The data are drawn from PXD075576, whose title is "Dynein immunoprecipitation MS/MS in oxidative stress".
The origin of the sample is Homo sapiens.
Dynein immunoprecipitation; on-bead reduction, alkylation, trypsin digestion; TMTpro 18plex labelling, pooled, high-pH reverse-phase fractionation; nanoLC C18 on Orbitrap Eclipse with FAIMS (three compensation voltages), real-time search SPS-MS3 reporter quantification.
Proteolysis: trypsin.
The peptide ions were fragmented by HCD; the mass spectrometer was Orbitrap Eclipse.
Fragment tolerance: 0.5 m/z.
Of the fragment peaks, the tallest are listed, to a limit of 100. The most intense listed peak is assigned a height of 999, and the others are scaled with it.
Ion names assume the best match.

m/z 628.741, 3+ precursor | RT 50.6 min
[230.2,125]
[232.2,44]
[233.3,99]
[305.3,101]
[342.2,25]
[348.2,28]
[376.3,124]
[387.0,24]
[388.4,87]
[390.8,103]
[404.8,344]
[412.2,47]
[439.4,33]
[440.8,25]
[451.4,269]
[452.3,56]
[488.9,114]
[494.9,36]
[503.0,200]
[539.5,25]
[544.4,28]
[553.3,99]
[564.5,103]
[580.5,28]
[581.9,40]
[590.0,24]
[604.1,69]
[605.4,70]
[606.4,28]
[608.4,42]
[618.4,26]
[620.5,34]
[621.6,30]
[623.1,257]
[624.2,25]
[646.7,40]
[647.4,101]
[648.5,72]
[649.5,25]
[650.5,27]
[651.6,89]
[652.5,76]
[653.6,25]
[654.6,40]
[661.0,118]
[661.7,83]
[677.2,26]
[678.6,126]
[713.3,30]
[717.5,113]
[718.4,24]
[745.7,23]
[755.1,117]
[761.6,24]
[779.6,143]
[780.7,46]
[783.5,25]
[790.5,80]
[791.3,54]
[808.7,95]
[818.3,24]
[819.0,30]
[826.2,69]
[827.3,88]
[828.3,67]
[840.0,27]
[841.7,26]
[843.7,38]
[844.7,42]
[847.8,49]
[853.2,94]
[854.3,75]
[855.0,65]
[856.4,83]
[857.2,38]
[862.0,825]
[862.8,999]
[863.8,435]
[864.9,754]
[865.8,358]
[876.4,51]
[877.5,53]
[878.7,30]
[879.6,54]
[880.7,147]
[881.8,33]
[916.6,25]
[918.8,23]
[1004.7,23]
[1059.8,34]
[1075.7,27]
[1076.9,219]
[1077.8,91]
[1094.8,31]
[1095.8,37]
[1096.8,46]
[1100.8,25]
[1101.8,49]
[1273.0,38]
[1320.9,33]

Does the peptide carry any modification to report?
Yes, as follows: a TMTpro tag on the N-terminus, a TMTpro tag on K2 and a TMTpro tag on K9.

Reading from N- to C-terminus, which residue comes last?
Lysine (K).

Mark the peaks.
451.4: y1, 564.5: y2, 678.6: y3, 779.6: y4, 880.7: y5, 1076.9: y7, 755.1: y8++, 376.3: b1, 808.7: b2, 404.8: b2++, 1004.7: b4, 503.0: b4++, 553.3: b5++, 604.1: b6++, 1320.9: b7, 661.0: b7++, 717.5: b8++, 623.1: precursor-H2O+++, 452.3: y1 13C, 881.8: y5 13C, 1077.8: y7 13C

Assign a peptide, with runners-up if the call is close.
1) (tmtpro)-AK(tmtpro)PVTTNLK(tmtpro) (prob. 99%)